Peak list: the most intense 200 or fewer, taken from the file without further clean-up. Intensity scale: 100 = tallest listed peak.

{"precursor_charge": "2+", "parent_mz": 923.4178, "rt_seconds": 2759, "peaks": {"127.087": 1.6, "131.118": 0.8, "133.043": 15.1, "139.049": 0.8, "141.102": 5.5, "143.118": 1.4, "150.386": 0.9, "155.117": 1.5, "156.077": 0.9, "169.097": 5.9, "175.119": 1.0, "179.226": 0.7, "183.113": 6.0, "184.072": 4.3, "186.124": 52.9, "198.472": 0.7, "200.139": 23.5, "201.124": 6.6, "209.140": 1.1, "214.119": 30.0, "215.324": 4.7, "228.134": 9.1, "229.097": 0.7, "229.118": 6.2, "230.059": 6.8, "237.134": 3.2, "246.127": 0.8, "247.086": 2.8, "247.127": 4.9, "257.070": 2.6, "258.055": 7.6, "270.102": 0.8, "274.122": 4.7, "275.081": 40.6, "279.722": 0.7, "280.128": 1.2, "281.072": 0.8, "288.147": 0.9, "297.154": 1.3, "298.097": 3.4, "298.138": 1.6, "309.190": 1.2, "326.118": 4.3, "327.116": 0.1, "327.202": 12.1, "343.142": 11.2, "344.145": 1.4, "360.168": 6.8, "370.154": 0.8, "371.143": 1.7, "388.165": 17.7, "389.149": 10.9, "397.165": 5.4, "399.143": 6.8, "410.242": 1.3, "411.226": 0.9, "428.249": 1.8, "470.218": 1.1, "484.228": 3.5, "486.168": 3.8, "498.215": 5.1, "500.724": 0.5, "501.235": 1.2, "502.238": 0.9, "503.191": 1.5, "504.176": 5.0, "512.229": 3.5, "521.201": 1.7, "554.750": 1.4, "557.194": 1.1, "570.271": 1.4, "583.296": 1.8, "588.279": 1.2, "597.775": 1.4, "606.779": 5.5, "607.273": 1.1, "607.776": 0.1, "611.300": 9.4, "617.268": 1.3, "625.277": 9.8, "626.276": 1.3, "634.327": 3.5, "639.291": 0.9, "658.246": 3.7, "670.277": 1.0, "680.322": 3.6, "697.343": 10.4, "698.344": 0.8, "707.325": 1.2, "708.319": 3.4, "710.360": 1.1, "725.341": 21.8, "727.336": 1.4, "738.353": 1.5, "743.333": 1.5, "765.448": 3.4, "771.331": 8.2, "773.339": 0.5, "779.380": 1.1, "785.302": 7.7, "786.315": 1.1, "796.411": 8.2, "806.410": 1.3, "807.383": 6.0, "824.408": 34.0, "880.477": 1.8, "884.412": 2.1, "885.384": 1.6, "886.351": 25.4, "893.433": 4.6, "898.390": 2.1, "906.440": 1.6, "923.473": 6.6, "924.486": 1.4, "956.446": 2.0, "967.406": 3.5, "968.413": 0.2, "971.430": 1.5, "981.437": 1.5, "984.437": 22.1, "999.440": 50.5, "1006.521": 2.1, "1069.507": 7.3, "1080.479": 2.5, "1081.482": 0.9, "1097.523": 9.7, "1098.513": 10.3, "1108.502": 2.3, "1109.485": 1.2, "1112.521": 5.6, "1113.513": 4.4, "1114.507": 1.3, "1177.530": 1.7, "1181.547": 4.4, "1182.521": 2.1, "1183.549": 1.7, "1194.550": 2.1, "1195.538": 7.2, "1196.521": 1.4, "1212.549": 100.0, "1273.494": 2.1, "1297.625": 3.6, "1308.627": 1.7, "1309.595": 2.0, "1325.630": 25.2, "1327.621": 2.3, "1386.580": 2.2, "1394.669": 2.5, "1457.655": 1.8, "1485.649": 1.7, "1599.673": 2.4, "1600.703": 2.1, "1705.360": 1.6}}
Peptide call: NVLTC[Carbamidomethyl]HVC[Carbamidomethyl]LDIC[Carbamidomethyl]NID, very high
Calculated monoisotopic mass: 1844.8219 Da
Precursor error: -0.5 ppm
Cleavages seen: 12 of 14
Protein: Collagen alpha-3(VI) chain (Col6a3, E9PWQ3)
Residues: 2577-2591
Protein's organism: Mus musculus
Termini: one end was not made by the enzyme
Order not fixed by the main ion series: N1-V2, I14-D15
Peak labels: 247.127 (y2+) | 521.201 (y4+) | 214.119 (b2+) | 327.202 (b3+) | 428.249 (b4+) | 588.279 (b5+) | 725.341 (b6+) | 824.408 (b7+) | 984.437 (b8+) | 1097.523 (b9+) | 1212.549 (b10+) | 606.779 (b10++) | 1325.630 (b11+) | 1485.649 (b12+) | 743.333 (b12++) | 229.118 (y2-H2O+) | 503.191 (y4-H2O+) | 504.176 (y4-NH3+) | 309.190 (b3-H2O+) | 410.242 (b4-H2O+) | 411.226 (b4-NH3+) | 570.271 (b5-H2O+) | 707.325 (b6-H2O+) | 708.319 (b6-NH3+) | 807.383 (b7-NH3+) | 967.406 (b8-NH3+) | 1194.550 (b10-H2O+) | 597.775 (b10-H2O++) | 186.124 (a2+) | 697.343 (a6+) | 796.411 (a7+) | 956.446 (a8+) | 200.139 (int. NI-CO) | 209.140 (int. HV-CO) | 228.134 (int. NI) | 237.134 (int. HV) | 246.127 (int. C[Carbamidomethyl]L-CO) | 247.086 (int. C[Carbamidomethyl]N-CO) | 270.102 (int. C[Carbamidomethyl]H-CO) | 274.122 (int. C[Carbamidomethyl]L) | 275.081 (int. C[Carbamidomethyl]N) | 298.097 (int. C[Carbamidomethyl]H) | 388.165 (int. IC[Carbamidomethyl]N) | 389.149 (int. C[Carbamidomethyl]LD) | 397.165 (int. C[Carbamidomethyl]HV) | 399.143 (int. TC[Carbamidomethyl]H) | 498.215 (int. TC[Carbamidomethyl]HV) | 512.229 (int. LTC[Carbamidomethyl]H) | 557.194 (int. C[Carbamidomethyl]HVC[Carbamidomethyl]) | 133.043 (imm. C(cam)) | 698.344 (a6+ isotope) | 968.413 (b8-NH3+ isotope)

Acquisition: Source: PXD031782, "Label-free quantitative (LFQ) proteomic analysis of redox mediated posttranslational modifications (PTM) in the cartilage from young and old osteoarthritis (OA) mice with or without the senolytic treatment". The sample derives from Mus musculus. Recorded for this sample: strain: C57BL/6; material: knee joint cartilage; health: osteoarthritis (anterior cruciate ligament transection). The proteins had been digested by trypsin. The mass spectrometer used for acquisition was Q Exactive HF.